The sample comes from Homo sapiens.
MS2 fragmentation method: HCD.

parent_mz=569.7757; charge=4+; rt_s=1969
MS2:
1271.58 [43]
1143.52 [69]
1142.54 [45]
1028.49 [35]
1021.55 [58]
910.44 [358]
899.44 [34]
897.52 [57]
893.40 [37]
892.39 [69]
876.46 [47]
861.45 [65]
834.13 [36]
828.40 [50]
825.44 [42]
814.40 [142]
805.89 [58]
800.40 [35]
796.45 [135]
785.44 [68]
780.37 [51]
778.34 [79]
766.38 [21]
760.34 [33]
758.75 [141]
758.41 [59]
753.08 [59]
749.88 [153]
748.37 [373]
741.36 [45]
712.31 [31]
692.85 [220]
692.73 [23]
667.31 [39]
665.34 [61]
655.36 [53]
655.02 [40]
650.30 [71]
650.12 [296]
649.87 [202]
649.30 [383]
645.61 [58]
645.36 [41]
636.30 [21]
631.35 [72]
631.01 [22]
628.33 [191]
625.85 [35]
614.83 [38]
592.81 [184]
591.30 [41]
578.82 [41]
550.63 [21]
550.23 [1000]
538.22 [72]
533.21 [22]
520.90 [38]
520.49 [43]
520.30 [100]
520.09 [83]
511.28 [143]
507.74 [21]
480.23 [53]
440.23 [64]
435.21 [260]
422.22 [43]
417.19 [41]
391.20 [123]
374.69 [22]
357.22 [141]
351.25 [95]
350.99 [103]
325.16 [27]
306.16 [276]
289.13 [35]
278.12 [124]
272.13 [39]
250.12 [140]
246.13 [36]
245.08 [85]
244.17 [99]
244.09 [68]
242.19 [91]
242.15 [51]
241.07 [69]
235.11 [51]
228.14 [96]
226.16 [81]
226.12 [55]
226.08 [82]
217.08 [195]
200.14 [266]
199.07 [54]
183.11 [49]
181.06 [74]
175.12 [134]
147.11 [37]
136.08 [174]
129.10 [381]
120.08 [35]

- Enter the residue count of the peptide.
  Its length is 19 residues.

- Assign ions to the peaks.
  m/z 175.12: y1+ +R
m/z 306.16: y2+ +M
m/z 435.21: y3+ +E
m/z 550.23: y4+ +D
m/z 649.30: y5+ +V
m/z 892.39: y7+ +NE
m/z 242.19: b2+ +IK
m/z 357.22: b3+ +D
m/z 1021.55: b9+
m/z 511.28: b9++
m/z 592.81: b10++ +Y
m/z 628.33: b11++ +A
m/z 692.85: b12++ +E
m/z 749.88: b13++ +N
m/z 814.40: b14++ +E
m/z 289.13: y2-NH3+
m/z 417.19: y3-H2O+
m/z 533.21: y4-NH3+
m/z 876.46: b8-NH3+
m/z 741.36: b13-NH3++
m/z 805.89: b14-NH3++
m/z 217.08: internal-DE-CO
m/z 226.08: internal-EN-H2O
m/z 226.12: internal-PQ
m/z 235.11: internal-YA
m/z 244.09: internal-EN
m/z 245.08: internal-DE
m/z 440.23: internal-DPAR
m/z 665.34: internal-PARDPQ
m/z 136.08: imm. Y

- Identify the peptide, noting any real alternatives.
  IKDPARDPQYAENEVDEMR
Probability: 0.98

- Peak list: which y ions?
  y1, y2, y3, y4, y5 and y7.

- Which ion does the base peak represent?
  The ion y4+ gives the peak at m/z 550.23; it corresponds to the last 4 residues (DEMR), charge 1+.